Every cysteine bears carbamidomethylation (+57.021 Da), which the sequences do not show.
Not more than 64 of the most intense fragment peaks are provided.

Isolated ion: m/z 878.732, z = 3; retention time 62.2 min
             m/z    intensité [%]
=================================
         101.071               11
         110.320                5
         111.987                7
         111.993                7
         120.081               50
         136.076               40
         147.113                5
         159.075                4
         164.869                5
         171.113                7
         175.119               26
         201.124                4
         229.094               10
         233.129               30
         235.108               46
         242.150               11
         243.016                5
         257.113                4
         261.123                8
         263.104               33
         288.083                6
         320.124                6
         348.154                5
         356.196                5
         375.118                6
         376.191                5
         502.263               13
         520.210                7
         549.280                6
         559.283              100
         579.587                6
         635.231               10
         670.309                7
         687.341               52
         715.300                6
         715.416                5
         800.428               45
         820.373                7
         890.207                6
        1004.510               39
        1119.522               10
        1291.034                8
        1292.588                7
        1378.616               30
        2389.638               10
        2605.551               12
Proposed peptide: DFIQNNYTPYSGDDGFLQGPTER - 90%
Chemical formula: C116H164N30O41 | From protein: Formate acetyltransferase (TPE_1458, S5ZZY6) | Location: 35-57 | Precursor neutral mass: 2633.174 Da | Residues the ladder does not order: D1-F2, Q4-Y10, S11-D13, G15-F16, P20-E22
What each peak is: Imm-Q 101.071 | Imm-F 120.081 | Imm-Y 136.076 | y1 175.119 | int. NN 229.094 | int. PY-CO 233.129 | a2 235.108 | int. IQ 242.150 | int. PY 261.123 | b2 263.104 | int. GDD 288.083 | int. DGF 320.124 | int. PYS 348.154 | int. SGDD 375.118 | b3 376.191 | y4 502.263 | y5 559.283 | int. PYSGDD 635.231 | y6-NH3 670.309 | y6 687.341 | b6-NH3 715.300 | y7 800.428 | y9 1004.510 | y10 1119.522 | y13 1378.616

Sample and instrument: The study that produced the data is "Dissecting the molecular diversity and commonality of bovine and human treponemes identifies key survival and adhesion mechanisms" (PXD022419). Recorded for this sample: organism: Treponema pedis; material: cell pellet. Enzymatic digestion was performed using trypsin. Which instrument? Q Exactive.